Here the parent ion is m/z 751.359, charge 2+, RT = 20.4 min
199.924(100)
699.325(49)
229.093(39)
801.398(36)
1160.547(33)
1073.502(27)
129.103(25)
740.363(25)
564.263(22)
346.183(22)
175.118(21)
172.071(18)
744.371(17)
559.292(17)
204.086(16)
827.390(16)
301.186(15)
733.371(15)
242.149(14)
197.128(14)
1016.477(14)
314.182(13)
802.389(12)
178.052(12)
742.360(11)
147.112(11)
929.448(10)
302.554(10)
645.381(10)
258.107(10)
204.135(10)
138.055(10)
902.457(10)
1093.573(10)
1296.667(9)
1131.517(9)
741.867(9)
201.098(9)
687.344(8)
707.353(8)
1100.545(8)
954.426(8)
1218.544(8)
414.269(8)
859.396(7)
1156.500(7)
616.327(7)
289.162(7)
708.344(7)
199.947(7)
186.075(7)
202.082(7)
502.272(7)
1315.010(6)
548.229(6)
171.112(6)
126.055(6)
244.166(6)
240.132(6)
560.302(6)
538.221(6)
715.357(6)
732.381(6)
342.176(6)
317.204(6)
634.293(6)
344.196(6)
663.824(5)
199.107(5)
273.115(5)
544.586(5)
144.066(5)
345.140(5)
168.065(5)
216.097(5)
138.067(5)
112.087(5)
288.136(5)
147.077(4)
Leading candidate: [+57.0215]-GGGLSGSQGGQGGVGGGR, 70%
Fragment assignments: 112.09 (immonium R-NH3) | 172.07 (b2) | 175.12 (y1) | 201.10 (a3) | 229.09 (b3) | 289.16 (y3) | 314.18 (a4) | 342.18 (b4) | 346.18 (y4) | 502.27 (y6) | 559.29 (y7) | 687.34 (y8) | 742.36 (parent-H2O++) | 744.37 (y9) | 801.40 (y10) | 929.45 (y11) | 1016.48 (y12) | 1073.50 (y13) | 1160.55 (y14)

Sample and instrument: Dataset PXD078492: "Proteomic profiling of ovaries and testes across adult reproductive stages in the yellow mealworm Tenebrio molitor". Origin (species): Tenebrio molitor. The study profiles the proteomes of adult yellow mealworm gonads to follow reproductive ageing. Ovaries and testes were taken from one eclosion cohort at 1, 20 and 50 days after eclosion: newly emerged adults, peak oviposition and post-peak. The sample: material: ovary; time: 1 days post-eclosion. The peptides result from digestion with trypsin. MS/MS on Q Exactive HF, fragmentation by HCD.